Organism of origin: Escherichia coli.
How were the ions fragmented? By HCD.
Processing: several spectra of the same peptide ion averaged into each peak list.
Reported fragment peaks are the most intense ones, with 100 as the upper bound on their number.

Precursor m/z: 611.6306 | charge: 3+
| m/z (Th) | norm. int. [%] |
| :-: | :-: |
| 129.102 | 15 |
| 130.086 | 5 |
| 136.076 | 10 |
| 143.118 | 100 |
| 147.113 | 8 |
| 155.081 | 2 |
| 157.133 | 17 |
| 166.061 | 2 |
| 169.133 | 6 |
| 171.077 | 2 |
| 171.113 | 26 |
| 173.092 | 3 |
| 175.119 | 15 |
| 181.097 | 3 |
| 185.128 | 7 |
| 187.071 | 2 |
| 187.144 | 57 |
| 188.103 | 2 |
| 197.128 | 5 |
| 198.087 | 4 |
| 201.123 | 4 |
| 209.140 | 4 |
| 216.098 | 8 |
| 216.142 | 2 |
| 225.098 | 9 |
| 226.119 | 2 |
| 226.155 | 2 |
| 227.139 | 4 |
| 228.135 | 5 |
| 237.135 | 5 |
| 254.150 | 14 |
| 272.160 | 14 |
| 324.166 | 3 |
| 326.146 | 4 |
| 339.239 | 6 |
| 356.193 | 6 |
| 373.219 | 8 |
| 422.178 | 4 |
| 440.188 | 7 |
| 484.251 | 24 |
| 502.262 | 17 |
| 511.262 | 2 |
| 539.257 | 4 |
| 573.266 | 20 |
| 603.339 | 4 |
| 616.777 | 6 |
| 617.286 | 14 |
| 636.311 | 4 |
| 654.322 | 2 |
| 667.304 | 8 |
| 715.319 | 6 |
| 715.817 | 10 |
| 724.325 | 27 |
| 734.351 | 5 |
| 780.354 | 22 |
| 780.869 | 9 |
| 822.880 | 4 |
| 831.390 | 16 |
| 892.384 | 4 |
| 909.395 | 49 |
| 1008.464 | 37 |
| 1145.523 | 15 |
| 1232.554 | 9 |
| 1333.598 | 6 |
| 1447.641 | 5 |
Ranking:
1. GITINTSHVEY[Nitrosyl]DTPTR | 90%
Modified residues: nitrosylation on Y11
Molecular formula: C77H121N23O29
Theoretical neutral mass: 1831.8701 Da
Intensity explained: 31%
Residues whose order the peaks leave open: G1-I2, I4-T13, P14-T15
Fragment ions:
ion	m/z
immonium Y	136.076
a2	143.118
b2	171.113
y1	175.119
b3-18	254.150
b3	272.160
int(SHV)	324.166
int(TSH)	326.146
y3-17	356.193
y3	373.219
int(NTSH)	440.188
y12-18^2	715.817
y14-18^2	822.880
y7-18	892.384